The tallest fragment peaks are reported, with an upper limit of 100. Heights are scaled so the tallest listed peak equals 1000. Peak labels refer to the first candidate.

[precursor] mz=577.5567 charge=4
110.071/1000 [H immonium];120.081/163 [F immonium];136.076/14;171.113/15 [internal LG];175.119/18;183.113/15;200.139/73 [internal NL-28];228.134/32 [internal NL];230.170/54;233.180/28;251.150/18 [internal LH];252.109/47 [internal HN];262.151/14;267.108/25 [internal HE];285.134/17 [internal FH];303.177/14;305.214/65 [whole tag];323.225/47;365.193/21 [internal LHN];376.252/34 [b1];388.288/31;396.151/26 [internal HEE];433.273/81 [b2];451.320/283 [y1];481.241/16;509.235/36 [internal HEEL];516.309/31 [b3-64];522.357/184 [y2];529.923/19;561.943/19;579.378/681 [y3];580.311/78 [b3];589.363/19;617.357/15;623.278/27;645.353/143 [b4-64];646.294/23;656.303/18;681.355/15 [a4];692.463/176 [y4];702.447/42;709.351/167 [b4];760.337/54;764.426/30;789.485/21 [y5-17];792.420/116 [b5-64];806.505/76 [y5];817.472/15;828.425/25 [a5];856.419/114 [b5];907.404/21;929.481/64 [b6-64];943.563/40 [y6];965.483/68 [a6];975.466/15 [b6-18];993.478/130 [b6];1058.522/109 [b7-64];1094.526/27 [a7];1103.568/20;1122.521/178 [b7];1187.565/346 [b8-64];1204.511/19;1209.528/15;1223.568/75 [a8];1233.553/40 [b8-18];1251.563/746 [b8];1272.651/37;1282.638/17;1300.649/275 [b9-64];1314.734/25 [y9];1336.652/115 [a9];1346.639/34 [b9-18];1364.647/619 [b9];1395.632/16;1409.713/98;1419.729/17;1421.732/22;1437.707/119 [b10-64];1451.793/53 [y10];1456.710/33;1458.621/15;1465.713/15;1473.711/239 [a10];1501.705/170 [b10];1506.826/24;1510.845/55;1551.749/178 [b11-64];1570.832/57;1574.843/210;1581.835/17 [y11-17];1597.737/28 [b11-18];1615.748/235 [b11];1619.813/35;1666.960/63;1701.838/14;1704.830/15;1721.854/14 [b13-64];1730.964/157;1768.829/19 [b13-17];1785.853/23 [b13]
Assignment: (+304.21)-AGM(+15.99)EFHEELHNLGAK(+304.21)
Certainty: very strong, 99%
Modified residues: a TMTpro tag on the N-terminus, oxidation on M3 and a TMTpro tag on K15 | Backbone bonds with an ion: 14 of 14 | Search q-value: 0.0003 | From protein: Inactive phospholipase C-like protein 1 (Plcl1, Q62688) | Position in protein: 999-1013 | Organism: Rattus norvegicus | Measured neutral mass: 2306.198 Da | Residues whose order the peaks leave open: none

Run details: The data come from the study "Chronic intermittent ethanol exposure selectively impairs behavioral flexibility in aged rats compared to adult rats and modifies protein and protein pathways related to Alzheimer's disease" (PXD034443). Sample from Rattus norvegicus. The sample: material: hippocampus; time: young adult (8 weeks old at start); tmt mix: ethanol gavage and water gavage rats; fraction: 20. enzyme=trypsin. Mass spectrometer used: Q Exactive HF.